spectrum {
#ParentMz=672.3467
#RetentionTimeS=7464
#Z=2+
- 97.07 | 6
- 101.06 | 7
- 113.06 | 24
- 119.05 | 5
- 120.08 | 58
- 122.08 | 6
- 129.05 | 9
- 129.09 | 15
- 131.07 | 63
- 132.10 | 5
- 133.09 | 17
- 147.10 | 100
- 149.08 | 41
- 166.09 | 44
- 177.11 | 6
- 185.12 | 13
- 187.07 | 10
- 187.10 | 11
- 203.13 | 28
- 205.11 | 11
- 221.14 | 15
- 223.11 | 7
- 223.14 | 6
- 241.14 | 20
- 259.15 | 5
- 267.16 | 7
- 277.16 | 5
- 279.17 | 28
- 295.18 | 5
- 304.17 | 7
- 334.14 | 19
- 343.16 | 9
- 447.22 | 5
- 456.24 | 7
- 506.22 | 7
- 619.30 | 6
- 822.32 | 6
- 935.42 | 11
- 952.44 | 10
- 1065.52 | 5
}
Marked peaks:
166.09,y1 +F
279.17,y2 +I
187.07,b2 +GE
334.14,b3 +F
447.22,b4 +L
952.44,b8
1065.52,b9 +I
822.32,b7-NH3
935.42,b8-NH3
343.16,internal DNL
456.24,internal DNLI
506.22,internal LYDN
120.08,immonium F
ID: GEFLYDNLIIF
ID confidence: 0.99
Theoretical neutral mass: 1342.6809 Da; Precursor mass error: -1.5 ppm; Intensity explained: 33%; Protein: Dolichyl-diphosphooligosaccharide--protein glycosyltransferase 48 kDa subunit (DDOST, P39656); Protein positions: 90-100; Precursor neutral mass: 1342.679 Da; Order not shown by the fragments: G1-E2, Y5-L8

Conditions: The sample was prepared from Homo sapiens. Sample conditions: strain: HMy2.C1R transfected with HLA-B*40:02; material: B lymphoblastoid cells; extract: HLA class I-bound peptides (W6/32 immunoaffinity, acid elution). The workflow contained no protease digestion step. MS instrument: Q Exactive | fragmentation: HCD.